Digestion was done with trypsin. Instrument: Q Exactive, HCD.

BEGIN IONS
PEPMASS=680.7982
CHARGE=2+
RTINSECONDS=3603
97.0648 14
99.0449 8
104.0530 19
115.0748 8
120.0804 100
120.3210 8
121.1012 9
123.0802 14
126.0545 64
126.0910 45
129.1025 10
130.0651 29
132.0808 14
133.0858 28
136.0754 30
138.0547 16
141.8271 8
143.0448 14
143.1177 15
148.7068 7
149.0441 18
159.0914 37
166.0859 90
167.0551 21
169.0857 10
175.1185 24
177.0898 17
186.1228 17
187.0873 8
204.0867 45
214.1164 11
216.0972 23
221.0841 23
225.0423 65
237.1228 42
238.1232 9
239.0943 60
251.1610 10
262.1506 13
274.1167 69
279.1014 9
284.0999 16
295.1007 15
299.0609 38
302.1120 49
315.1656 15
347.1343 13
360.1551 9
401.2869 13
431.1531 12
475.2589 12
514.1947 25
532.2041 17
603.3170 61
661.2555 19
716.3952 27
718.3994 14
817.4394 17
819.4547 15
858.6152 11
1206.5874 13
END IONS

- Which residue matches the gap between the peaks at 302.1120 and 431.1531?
  The two peaks differ by 129.0411; this matches glutamate (E), residue mass 129.0426.

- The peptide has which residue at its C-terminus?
  Phenylalanine (F)

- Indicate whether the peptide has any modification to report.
  No, none.

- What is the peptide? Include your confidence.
  * DWETFMTNVAF (0.99)

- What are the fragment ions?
  104.0530: Imm-M
120.0804: Imm-F
159.0914: Imm-W
166.0859: y1
237.1228: y2
274.1167: a2
284.0999: b2-H2O
302.1120: b2
315.1656: int TNV
431.1531: b3
514.1947: b4-H2O
532.2041: b4
661.2555: b5-H2O

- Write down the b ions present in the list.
  b2, b3 and b4.

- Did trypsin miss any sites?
  No, none.